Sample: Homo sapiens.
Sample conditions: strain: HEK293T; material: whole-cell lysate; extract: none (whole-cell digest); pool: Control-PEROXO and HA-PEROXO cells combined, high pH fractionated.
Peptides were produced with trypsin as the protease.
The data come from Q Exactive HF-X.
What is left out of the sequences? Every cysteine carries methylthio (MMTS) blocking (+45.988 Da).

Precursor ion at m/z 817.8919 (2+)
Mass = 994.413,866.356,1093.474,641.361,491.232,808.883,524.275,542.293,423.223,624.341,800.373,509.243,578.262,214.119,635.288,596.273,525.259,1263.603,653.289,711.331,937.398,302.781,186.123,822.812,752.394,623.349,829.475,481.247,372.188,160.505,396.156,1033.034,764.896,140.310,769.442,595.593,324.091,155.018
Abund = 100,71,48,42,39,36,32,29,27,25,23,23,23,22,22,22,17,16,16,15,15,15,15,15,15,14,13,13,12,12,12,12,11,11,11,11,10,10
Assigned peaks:
y8 866.356
y9 +A 937.398
y10 +G 994.413
y11 +V 1093.474
y13 +GL 1263.603
y15(2+) +GT 711.331
b2 +NV 214.119
b4 +GT 372.188
b6 +GL 542.293
b7 +V 641.361
b7-H2O 623.349
b7-NH3 624.341
b9-NH3 752.394
a2 186.123
precursor-H2O(2+) 808.883
Assignment: NVGTGLVGAPACGDVMK
Confidence in the match: very likely
Mods: only the fixed ones; Calculated monoisotopic mass: 1633.7626 Da; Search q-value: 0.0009; Protein's organism: Homo sapiens; Neutral mass: 1633.769 Da; Residues the ladder does not order: N1-V2, G3-T4, G5-L6, P10-K17